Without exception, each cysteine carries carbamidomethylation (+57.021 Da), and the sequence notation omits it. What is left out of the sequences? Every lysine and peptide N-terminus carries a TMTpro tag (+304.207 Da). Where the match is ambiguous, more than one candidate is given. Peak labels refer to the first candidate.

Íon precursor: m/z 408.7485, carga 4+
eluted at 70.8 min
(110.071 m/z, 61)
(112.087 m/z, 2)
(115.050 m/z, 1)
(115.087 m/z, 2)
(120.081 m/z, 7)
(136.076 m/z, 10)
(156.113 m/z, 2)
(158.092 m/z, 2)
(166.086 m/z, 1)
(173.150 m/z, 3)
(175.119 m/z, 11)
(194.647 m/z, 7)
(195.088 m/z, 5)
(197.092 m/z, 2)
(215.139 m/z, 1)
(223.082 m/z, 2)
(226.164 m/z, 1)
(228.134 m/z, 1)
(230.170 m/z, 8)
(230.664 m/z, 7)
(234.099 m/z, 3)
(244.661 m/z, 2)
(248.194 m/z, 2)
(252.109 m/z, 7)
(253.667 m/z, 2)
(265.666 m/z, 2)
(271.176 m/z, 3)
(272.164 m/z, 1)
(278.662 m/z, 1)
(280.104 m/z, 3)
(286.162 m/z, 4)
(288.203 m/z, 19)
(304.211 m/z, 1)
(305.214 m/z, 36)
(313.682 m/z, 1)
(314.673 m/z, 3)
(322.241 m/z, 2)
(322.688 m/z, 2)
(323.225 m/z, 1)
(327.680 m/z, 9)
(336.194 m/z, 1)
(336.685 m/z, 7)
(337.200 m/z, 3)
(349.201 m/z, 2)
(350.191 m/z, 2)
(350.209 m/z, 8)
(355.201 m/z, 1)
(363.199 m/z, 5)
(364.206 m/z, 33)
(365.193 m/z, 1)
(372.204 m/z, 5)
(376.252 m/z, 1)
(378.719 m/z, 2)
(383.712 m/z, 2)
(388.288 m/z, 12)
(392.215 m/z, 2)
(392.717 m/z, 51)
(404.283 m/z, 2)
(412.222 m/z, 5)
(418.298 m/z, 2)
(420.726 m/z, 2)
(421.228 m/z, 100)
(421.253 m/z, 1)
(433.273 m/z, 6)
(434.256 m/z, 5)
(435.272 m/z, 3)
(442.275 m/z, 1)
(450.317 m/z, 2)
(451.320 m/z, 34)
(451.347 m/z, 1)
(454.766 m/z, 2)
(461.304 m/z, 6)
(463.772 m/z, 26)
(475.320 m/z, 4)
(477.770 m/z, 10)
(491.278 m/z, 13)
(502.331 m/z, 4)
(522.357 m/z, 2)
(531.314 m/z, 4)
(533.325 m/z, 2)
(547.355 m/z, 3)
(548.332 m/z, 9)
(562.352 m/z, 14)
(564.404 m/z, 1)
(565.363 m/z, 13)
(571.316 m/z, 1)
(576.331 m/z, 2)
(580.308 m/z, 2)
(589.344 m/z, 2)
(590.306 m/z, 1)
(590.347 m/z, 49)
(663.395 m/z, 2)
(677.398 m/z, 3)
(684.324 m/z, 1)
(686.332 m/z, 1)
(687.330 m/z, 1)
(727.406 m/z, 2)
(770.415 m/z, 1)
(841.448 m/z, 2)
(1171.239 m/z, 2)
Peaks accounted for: 110.071 imm. H | 115.050 internal GG | 195.088 internal HG | 226.164 y1^2 | 228.134 internal IN | 252.109 internal HGG | 305.214 intact tag | 355.201 b4-H2O^2 | 364.206 b4^2 | 365.193 internal HGGL | 383.712 b5-H2O^2 | 392.717 b5^2 | 412.222 b6-H2O^2 | 421.228 b6^2 | 434.256 b1 | 451.320 y1 | 477.770 b7^2 | 491.278 b2 | 547.355 y2-H2O | 548.332 y2-NH3 | 562.352 a3 | 565.363 y2 | 590.347 b3 | 727.406 b4 | 841.448 b6
Putative peptide: EGVHGGLINK - 0.99
Modifications: only the fixed ones
Calculated monoisotopic mass: 1630.9652 Da
Matched intensity: 63%
Backbone bonds with an ion: 9 of 9
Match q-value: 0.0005
Source protein: Profilin-1 (PFN1, P07737)
Residues: 117-126
Neutral mass: 1630.965 Da
Order not shown by the fragments: none

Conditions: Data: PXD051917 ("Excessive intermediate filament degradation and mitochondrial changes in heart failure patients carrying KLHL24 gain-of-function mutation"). Sample species: Homo sapiens. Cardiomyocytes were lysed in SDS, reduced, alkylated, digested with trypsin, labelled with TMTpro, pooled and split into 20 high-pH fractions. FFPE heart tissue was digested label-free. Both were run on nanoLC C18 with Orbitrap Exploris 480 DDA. Digestion protease: trypsin. Data were collected with HCD fragmentation on Orbitrap Exploris 480.